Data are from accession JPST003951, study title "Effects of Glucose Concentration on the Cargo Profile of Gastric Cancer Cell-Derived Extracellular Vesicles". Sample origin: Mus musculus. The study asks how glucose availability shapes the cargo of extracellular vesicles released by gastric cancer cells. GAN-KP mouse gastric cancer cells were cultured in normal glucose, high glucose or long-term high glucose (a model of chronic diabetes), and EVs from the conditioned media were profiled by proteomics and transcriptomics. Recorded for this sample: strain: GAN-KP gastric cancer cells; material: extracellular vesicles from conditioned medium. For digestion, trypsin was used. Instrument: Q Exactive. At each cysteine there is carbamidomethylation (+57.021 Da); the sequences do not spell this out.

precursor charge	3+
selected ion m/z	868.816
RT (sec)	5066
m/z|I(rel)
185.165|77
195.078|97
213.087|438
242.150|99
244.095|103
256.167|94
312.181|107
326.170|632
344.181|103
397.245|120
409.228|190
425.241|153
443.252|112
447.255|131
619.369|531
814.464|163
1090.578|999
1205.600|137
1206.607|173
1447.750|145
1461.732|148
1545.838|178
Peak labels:
m/z 312.18: y2 +HR
m/z 409.23: y3 +P
m/z 619.37: y5 +PL
m/z 1090.58: y9
m/z 1205.60: y10 +D
m/z 1545.84: y13 +VLQ
m/z 344.18: b3 +ETL
m/z 443.25: b4 +V
m/z 213.09: b2-18
m/z 326.17: b3-18
m/z 425.24: b4-18
m/z 242.15: internal LQ
m/z 244.10: internal QD
m/z 256.17: internal GVV
m/z 1206.61: y10 13C
Suggested sequence: ETLVLYALGVVLQDPSTWPLPHR
Confidence: probable, 90%
Molecular formula: C122H190N30O33; Calculated monoisotopic mass: 2603.4112 Da; Cleavages seen: 8 of 22; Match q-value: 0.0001; Organism: Mus musculus; Neutral mass: 2603.426 Da; Residues the ladder does not order: E1-L3, L5-V10, V11-Q13, P15-W18, P19-L20, H22-R23